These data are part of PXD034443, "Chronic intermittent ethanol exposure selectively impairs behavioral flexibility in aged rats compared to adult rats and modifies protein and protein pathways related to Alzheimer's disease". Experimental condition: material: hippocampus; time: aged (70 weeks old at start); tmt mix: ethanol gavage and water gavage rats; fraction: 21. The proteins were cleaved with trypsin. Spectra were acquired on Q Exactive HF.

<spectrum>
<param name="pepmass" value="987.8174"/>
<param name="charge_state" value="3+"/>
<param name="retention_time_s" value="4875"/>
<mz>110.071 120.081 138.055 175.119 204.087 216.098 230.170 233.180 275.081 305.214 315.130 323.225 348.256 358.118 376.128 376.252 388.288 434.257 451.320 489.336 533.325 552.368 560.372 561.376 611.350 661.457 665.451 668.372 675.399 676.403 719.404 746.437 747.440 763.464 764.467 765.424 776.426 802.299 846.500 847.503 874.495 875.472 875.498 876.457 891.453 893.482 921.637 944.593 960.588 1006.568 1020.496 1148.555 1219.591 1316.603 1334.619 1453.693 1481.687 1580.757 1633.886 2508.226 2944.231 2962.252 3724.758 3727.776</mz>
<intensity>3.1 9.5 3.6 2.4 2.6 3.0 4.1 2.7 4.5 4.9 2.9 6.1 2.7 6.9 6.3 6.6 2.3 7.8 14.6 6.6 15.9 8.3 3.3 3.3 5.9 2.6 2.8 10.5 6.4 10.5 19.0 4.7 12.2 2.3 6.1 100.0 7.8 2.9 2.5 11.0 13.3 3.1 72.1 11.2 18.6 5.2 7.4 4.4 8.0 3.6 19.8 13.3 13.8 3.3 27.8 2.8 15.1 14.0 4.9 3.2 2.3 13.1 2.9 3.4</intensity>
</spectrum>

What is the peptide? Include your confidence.
[TMTpro]-EVWGDEQADFVC[Carbamidomethyl]NTLQPGC[Carbamidomethyl]K[TMTpro]
Estimated confidence: 99%
Not ruled out: n/a

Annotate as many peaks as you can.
[(451.320, "y1"), (611.350, "y2"), (668.372, "y3"), (765.424, "y4"), (893.482, "y5"), (1006.568, "y6"), (434.257, "b1"), (533.325, "b2"), (719.404, "b3"), (776.426, "b4"), (891.453, "b5"), (1020.496, "b6"), (1148.555, "b7"), (1219.591, "b8"), (1334.619, "b9"), (1481.687, "b10"), (1580.757, "b11"), (876.457, "y5-NH3"), (1316.603, "b9-H2O"), (1453.693, "a10"), (216.098, "NT internal"), (275.081, "C[Carbamidomethyl]N internal"), (315.130, "QAD internal"), (358.118, "C[Carbamidomethyl]NT-H2O internal"), (376.128, "C[Carbamidomethyl]NT internal"), (120.081, "imm F"), (305.214, "cleaved tag")]

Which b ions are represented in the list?
b1, b2, b3, b4, b5, b6, b7, b8, b9, b10 and b11.

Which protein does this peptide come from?
Gap junction beta-2 protein (Gjb2, P21994), residues 42 to 61.